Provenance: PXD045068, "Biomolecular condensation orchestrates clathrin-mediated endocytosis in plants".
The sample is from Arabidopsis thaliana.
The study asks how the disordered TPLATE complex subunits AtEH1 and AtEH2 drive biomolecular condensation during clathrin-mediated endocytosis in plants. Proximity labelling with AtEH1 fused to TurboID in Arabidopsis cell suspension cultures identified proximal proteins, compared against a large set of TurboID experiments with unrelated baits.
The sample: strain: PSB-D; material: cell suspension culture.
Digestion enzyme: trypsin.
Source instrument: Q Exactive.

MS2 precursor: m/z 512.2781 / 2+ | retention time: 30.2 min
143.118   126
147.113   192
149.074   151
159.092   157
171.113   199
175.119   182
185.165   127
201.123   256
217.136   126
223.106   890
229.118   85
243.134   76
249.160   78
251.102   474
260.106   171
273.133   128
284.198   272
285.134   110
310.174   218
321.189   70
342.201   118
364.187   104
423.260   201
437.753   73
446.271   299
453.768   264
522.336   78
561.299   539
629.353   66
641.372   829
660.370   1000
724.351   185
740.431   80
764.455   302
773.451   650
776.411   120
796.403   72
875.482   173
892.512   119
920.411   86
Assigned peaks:
y1	175.119
internal DI-CO	201.123
a2	223.106
internal DI	229.118
b2	251.102
b3	364.187
y4	446.271
y5	561.299
y6	660.370
y7	773.451
Match: SYIVDITGR - 0.99
Precursor mass error: +1.9 ppm; Cleavages seen: 5 of 8; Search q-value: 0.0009; Residues the ladder does not order: S1-Y2, I6-G8